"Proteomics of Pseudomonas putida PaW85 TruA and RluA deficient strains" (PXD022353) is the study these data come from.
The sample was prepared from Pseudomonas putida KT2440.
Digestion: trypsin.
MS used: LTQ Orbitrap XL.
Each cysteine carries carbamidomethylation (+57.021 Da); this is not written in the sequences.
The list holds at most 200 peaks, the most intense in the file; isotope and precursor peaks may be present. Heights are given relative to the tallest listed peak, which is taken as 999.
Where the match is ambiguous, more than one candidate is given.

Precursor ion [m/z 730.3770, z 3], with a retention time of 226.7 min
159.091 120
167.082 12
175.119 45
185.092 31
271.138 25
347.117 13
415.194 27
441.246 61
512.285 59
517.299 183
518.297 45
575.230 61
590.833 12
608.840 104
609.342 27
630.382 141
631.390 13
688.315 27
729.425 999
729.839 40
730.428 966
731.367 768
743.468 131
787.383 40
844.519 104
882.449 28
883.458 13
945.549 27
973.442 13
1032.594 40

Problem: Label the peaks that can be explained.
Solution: 517.30 [y5]; 630.38 [y6]; 743.47 [y7]; 844.52 [y8]; 945.55 [y9]; 1032.59 [y10]; 608.84 [y12 2+]; 415.19 [b3]; 575.23 [b4]; 688.32 [b5]; 787.38 [b6]; 973.44 [b8]; 167.08 [int. PS-H2O]; 185.09 [int. PS]; 347.12 [int. WC]; 159.09 [immonium W]; 518.30 [y5 isotope]; 609.34 [y12 2+ isotope]; 631.39 [y6 isotope]

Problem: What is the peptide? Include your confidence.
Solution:
#1 LDWCIVGEPSSTTLLGDVVK (99%)